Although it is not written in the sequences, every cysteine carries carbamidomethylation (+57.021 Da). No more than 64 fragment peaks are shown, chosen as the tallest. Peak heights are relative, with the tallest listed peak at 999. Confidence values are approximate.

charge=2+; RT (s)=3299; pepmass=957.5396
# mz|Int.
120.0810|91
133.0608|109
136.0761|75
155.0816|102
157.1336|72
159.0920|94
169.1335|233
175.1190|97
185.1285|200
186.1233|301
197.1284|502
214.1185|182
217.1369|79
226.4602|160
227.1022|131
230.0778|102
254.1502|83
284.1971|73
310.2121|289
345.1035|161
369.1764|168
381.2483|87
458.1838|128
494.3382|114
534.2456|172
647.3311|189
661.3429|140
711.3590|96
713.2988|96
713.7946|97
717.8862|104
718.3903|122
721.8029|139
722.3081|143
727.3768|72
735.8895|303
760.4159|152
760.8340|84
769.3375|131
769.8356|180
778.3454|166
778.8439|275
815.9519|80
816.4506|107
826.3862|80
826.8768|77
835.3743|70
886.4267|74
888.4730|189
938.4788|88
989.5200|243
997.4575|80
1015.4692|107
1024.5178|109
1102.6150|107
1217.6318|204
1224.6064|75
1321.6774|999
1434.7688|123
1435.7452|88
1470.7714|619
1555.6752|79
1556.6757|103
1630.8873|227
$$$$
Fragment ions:
* 120.0810 = immonium F
* 136.0761 = immonium Y
* 157.1336 = a2
* 175.1190 = y1
* 185.1285 = b2
* 284.1971 = b3
* 310.2121 = int LVP
* 381.2483 = b4
* 661.3429 = y11++
* 717.8862 = y12++
* 718.3903 = y12++ isotope
* 815.9519 = y14++
* 816.4506 = y14++ isotope
* 1024.5178 = y8
* 1321.6774 = y11
* 1434.7688 = y12
* 1630.8873 = y14
Best candidate: ALVPVLPSIEEFPYAIR
Confidence in the match: near certain
Mods: none
Formula: C92H144N20O24
Mass error: -0.8 ppm
Explained intensity: 29%
Bond coverage: 7 of 16
Measured neutral mass: 1913.065 Da
Residues the ladder does not order: A1-L2, P7-I9, E10-I16

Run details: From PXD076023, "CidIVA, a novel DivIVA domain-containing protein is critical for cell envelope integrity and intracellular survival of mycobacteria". Sample details: organism: Mycobacterium smegmatis; material: cell lysate immunoprecipitate; treatment: anti-FLAG pull-down; time: 12 h growth. The protease here was trypsin. The peptide ions were fragmented by HCD; the mass spectrometer was orbitrap.